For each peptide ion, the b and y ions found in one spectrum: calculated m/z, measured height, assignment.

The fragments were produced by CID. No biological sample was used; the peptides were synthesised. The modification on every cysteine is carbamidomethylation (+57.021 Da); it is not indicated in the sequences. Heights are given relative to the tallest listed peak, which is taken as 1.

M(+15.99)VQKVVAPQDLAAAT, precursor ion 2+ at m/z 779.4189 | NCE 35
719.890=1.000 <b14++>
684.371=0.740 <b13++>
701.401=0.577 <b6>
857.436=0.418 <y9>
786.399=0.284 <y8>
648.853=0.199 <b12++>
772.439=0.192 <b7>
705.901=0.100 <y14++>
602.333=0.070 <b5>
1296.698=0.067 <b12>
613.334=0.061 <b11++>
1225.661=0.053 <b11>
375.170=0.045 <b3>
656.367=0.045 <y13++>
956.505=0.036 <y10>
1112.577=0.034 <b10>
556.792=0.033 <b10++>
503.265=0.031 <b4>
997.550=0.023 <b9>
592.338=0.019 <y12++>
689.346=0.018 <y7>
1311.727=0.017 <y13>
446.261=0.017 <y5>
1367.735=0.016 <b13>
561.288=0.013 <y6>
1055.573=0.013 <y11>
1183.668=0.013 <y12>
333.177=0.011 <y4>
247.111=0.009 <b2>
869.491=0.009 <b8>
262.140=0.005 <y3>
499.279=0.004 <b9++>
435.249=0.001 <b8++>

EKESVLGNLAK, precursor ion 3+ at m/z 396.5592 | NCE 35
502.298=1.000 <y5>
308.195=0.874 <y6++>
615.382=0.387 <y6>
387.187=0.197 <b3>
343.690=0.169 <b6++>
573.288=0.114 <b5>
287.148=0.069 <b5++>
445.277=0.058 <y4>
251.653=0.057 <y5++>
218.150=0.036 <y2>
372.200=0.031 <b7++>
485.764=0.030 <b9++>
147.113=0.029 <y1>
331.234=0.028 <y3>
521.282=0.021 <b10++>
258.145=0.014 <b2>
223.142=0.012 <y4++>
474.219=0.012 <b4>
686.372=0.010 <b6>
465.766=0.006 <y9++>
429.222=0.005 <b8++>
714.451=0.003 <y7>
857.436=0.003 <b8>
166.121=0.002 <y3++>
743.393=0.002 <b7>
401.245=0.001 <y8++>
801.483=0.001 <y8>

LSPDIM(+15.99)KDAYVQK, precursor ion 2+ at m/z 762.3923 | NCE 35
662.334=1.000 <y11++>
608.340=0.112 <y5>
556.294=0.073 <y9++>
998.498=0.063 <y8>
723.367=0.058 <y6>
705.850=0.055 <y12++>
851.462=0.053 <y7>
916.444=0.053 <b8>
1249.613=0.046 <b11>
673.323=0.033 <b6>
1111.582=0.033 <y9>
1150.545=0.029 <b10>
537.303=0.028 <y4>
374.240=0.023 <y3>
1377.672=0.022 <b12>
1323.661=0.020 <y11>
987.482=0.017 <b9>
275.171=0.017 <y2>
613.808=0.016 <y10++>
526.287=0.013 <b5>
689.340=0.012 <b12++>
413.203=0.012 <b4>
1226.609=0.010 <y10>
625.310=0.009 <b11++>
575.776=0.009 <b10++>
801.417=0.006 <b7>
499.752=0.003 <y8++>
298.176=0.003 <b3>
362.187=0.001 <y6++>
401.212=0.001 <b7++>
426.235=0.001 <y7++>
494.244=0.001 <b9++>
458.726=0.001 <b8++>
1410.693=0.001 <y12>

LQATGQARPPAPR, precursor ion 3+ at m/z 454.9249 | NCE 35
561.312=1.000 <y11++>
525.794=0.125 <y10++>
242.150=0.125 <b2>
475.270=0.035 <y9++>
625.342=0.032 <y12++>
313.187=0.026 <b3>
413.730=0.022 <b8++>
537.314=0.012 <y5>
414.235=0.009 <b4>
382.730=0.008 <y7++>
599.315=0.006 <b6>
347.211=0.002 <y6++>
269.161=0.002 <y5++>
440.262=0.002 <y4>
826.453=0.002 <b8>
510.783=0.002 <b10++>
471.256=0.001 <b5>
343.209=0.001 <y3>
693.415=0.001 <y6>
272.172=0.001 <y2>
175.119=0.001 <y1>
594.828=0.001 <b12++>
172.108=0.001 <y3++>
1091.596=0.001 <b11>
670.352=0.001 <b7>

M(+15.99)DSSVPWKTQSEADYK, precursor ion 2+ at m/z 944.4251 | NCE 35
1352.648=1.000 <y11>
813.394=0.364 <y14++>
1578.674=0.298 <b14>
676.828=0.120 <y11++>
310.176=0.102 <y2>
1069.516=0.077 <y9>
712.315=0.049 <y6>
1255.595=0.044 <y10>
496.240=0.039 <y4>
350.102=0.038 <b3>
1451.717=0.036 <y12>
871.372=0.033 <b15++>
1392.610=0.031 <b12>
536.202=0.031 <b5>
840.373=0.028 <y7>
726.362=0.026 <y12++>
625.283=0.025 <y5>
1176.535=0.022 <b10>
632.287=0.022 <b11++>
789.841=0.021 <b14++>
769.878=0.020 <y13++>
1538.749=0.020 <y13>
425.203=0.018 <y3>
819.334=0.017 <b7>
437.134=0.017 <b4>
1048.477=0.015 <b9>
1741.737=0.015 <b15>
1463.647=0.015 <b13>
633.255=0.014 <b6>
1625.781=0.011 <y14>
1263.567=0.009 <b11>
535.262=0.005 <y9++>
471.214=0.004 <y8++>
696.809=0.004 <b12++>
628.301=0.004 <y10++>
1740.807=0.004 <y15>
732.327=0.004 <b13++>
947.429=0.003 <b8>
588.771=0.001 <b10++>
474.218=0.001 <b8++>

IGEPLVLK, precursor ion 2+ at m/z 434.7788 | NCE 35
569.402=1.000 <y5>
755.466=0.926 <y7>
698.445=0.493 <y6>
171.113=0.336 <b2>
300.155=0.317 <b3>
260.197=0.133 <y2>
609.361=0.069 <b6>
722.445=0.060 <b7>
147.113=0.033 <y1>
359.265=0.031 <y3>
349.726=0.018 <y6++>
510.292=0.014 <b5>
472.349=0.011 <y4>
285.205=0.008 <y5++>
397.208=0.006 <b4>
378.237=0.004 <y7++>

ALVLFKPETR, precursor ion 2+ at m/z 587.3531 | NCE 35
777.425=1.000 <y6>
502.262=0.875 <y4>
495.293=0.725 <y8++>
630.357=0.602 <y5>
898.540=0.562 <b8>
276.167=0.558 <y2>
890.509=0.479 <y7>
445.758=0.414 <y7++>
284.197=0.338 <b3>
544.349=0.184 <b5>
397.281=0.146 <b4>
185.128=0.119 <b2>
989.578=0.113 <y8>
551.835=0.100 <y9++>
389.216=0.083 <y6++>
315.682=0.035 <y5++>
672.444=0.026 <b6>
999.587=0.021 <b9>
500.297=0.018 <b9++>
175.119=0.015 <y1>
405.209=0.010 <y3>
769.497=0.008 <b7>
449.773=0.003 <b8++>
385.252=0.001 <b7++>
1102.662=0.001 <y9>

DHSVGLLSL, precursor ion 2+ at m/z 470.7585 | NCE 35
722.383=1.000 <b7>
405.211=0.778 <b8++>
219.134=0.584 <y2>
809.415=0.409 <b8>
609.299=0.330 <b6>
332.218=0.207 <y3>
439.194=0.102 <b4>
361.695=0.065 <b7++>
340.125=0.048 <b3>
220.100=0.041 <b4++>
502.324=0.037 <y5>
445.302=0.018 <y4>
496.215=0.018 <b5>
601.392=0.017 <y6>
253.093=0.008 <b2>
688.424=0.008 <y7>
305.153=0.005 <b6++>
825.483=0.002 <y8>
132.102=0.001 <y1>

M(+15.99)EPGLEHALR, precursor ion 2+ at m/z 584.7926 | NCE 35
446.754=1.000 <y8++>
892.500=0.887 <y8>
625.342=0.111 <y5>
277.085=0.107 <b2>
496.299=0.096 <y4>
544.244=0.052 <b5>
359.240=0.046 <y3>
795.447=0.042 <y7>
994.466=0.039 <b9>
673.286=0.033 <b6>
810.345=0.026 <b7>
738.426=0.026 <y6>
881.382=0.021 <b8>
288.203=0.019 <y2>
398.227=0.015 <y7++>
175.119=0.014 <y1>
1021.543=0.010 <y9>
431.159=0.009 <b4>
374.138=0.008 <b3>
511.275=0.006 <y9++>
313.174=0.002 <y5++>
441.195=0.001 <b8++>

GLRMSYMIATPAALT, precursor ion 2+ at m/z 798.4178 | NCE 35
1124.559=1.000 <b10>
738.889=0.939 <b14++>
682.347=0.590 <b13++>
472.277=0.502 <y5>
952.474=0.361 <b8>
1023.511=0.347 <b9>
573.324=0.223 <y6>
644.361=0.123 <y7>
839.390=0.117 <b7>
1363.686=0.115 <b13>
757.445=0.078 <y8>
646.828=0.069 <b12++>
1292.649=0.052 <b12>
708.350=0.047 <b6>
769.907=0.037 <y14++>
888.486=0.035 <y9>
545.286=0.025 <b5>
1051.549=0.014 <y10>
327.214=0.013 <b3>
562.783=0.012 <b10++>
713.365=0.011 <y13++>
611.310=0.011 <b11++>
1269.622=0.009 <y12>
1138.581=0.008 <y11>
304.187=0.006 <y3>
476.741=0.006 <b8++>
233.150=0.005 <y2>
458.254=0.005 <b4>
512.259=0.005 <b9++>
375.224=0.004 <y4>
1476.770=0.002 <b14>
1221.612=0.001 <b11>
420.199=0.001 <b7++>

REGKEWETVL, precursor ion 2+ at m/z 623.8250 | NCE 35
558.278=1.000 <b9++>
915.432=0.293 <b7>
508.743=0.221 <b8++>
458.220=0.176 <b7++>
600.310=0.162 <b5>
471.267=0.150 <b4>
786.389=0.127 <b6>
393.698=0.076 <b6++>
1016.480=0.053 <b8>
286.151=0.049 <b2>
231.170=0.032 <y2>
343.172=0.018 <b3>
961.499=0.015 <y8>
647.340=0.012 <y5>
300.659=0.012 <b5++>
332.218=0.011 <y3>
461.261=0.010 <y4>
1115.548=0.008 <b9>
481.253=0.007 <y8++>
1090.542=0.004 <y9>
904.477=0.001 <y7>
776.383=0.001 <y6>